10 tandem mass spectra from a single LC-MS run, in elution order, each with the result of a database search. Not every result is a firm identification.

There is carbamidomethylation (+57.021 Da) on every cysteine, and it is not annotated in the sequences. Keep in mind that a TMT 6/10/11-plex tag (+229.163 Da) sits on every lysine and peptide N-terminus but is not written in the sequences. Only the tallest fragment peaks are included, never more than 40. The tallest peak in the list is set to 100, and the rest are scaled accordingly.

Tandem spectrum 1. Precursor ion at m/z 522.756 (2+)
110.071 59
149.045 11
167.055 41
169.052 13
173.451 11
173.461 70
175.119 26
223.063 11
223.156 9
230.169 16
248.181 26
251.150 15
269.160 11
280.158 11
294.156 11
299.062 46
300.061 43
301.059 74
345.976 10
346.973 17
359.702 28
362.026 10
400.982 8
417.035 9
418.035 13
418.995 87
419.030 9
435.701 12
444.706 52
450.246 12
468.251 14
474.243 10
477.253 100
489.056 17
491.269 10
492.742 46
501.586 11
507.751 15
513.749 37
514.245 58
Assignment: no reliable match

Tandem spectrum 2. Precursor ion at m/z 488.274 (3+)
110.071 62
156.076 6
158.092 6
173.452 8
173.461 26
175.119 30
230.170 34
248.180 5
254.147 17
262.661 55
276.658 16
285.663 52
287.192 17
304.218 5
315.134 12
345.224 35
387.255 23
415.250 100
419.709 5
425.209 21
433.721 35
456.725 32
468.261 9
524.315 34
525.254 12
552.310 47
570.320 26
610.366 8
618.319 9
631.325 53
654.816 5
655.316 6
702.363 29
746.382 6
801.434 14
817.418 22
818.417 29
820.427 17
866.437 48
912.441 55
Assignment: not identified

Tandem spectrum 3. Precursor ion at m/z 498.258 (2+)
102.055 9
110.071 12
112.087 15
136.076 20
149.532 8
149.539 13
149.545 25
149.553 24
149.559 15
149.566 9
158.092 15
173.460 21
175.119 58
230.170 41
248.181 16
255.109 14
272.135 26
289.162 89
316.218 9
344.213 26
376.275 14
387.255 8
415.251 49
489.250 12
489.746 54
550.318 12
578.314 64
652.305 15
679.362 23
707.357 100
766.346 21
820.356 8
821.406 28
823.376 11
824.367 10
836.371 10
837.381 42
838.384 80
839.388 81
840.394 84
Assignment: unassigned

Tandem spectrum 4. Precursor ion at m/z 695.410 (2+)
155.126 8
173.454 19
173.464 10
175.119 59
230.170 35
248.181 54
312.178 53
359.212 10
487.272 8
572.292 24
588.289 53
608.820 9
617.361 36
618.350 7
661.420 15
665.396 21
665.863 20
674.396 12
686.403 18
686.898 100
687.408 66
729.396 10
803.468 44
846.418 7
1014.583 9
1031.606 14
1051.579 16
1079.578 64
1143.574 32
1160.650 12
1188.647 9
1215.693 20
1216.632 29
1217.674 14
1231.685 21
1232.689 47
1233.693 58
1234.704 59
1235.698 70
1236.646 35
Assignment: no reliable match

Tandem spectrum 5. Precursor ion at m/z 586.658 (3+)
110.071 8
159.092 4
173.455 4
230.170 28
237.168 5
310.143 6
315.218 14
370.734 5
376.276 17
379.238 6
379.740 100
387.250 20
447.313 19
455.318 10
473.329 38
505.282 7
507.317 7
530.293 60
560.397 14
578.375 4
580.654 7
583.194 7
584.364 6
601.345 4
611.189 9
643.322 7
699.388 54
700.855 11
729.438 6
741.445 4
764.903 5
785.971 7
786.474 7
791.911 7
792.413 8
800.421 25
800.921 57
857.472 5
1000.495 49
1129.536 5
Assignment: none found

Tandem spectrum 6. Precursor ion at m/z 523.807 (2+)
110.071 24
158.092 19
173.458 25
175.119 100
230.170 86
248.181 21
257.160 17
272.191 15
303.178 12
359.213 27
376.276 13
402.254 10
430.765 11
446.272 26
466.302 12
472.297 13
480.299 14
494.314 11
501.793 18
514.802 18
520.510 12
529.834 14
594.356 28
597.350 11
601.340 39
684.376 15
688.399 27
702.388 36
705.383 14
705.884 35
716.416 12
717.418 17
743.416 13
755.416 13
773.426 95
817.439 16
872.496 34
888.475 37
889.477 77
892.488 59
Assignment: ELEATVR (prob. 0.60)
Labelled peaks: 158.092 y1-NH3, 175.119 y1, 230.170 intact tag, 257.160 y2-NH3, 359.213 b1, 446.272 y4, 472.297 b2, 514.802 prec-H2O(2+), 601.340 b3, 688.399 y6, 755.416 b5-H2O, 773.426 b5, 872.496 b6

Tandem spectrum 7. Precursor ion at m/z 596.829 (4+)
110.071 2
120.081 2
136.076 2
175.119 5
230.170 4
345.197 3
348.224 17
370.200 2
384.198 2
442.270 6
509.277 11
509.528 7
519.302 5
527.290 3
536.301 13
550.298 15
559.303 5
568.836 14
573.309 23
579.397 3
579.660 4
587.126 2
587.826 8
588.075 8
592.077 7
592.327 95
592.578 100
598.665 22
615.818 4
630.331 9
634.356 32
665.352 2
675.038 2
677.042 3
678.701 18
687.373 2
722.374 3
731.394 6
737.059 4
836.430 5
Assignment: no confident match

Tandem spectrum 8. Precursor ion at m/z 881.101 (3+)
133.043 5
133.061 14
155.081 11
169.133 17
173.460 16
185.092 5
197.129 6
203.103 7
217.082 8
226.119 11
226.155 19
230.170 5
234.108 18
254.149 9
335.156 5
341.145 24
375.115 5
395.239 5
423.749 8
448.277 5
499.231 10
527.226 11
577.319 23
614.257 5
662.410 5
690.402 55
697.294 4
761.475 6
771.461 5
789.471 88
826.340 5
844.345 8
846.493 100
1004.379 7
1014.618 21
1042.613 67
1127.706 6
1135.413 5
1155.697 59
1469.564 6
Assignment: unknown

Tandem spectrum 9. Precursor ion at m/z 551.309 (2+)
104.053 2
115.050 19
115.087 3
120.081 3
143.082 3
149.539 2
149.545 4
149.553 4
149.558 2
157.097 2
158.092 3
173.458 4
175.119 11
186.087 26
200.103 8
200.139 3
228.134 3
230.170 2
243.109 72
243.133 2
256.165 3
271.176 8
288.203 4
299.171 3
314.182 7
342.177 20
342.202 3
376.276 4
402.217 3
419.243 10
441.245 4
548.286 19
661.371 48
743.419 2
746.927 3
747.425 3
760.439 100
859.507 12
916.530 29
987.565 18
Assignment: no reliable match

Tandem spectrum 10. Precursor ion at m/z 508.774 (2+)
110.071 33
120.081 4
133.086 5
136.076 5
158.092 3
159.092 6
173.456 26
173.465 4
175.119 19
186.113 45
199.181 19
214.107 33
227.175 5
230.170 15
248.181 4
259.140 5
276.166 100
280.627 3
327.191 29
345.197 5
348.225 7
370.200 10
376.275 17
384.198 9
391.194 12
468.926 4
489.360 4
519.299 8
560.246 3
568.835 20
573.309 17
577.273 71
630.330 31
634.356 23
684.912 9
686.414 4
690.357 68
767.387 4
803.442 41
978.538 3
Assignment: unidentified

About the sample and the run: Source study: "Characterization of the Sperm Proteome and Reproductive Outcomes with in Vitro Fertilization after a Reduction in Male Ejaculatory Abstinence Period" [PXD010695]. The sample originates from Homo sapiens. Recorded for this sample: material: sperm from semen; clinical group: normal. Digest: trypsin. Fragmentation: HCD; instrument: Orbitrap Fusion.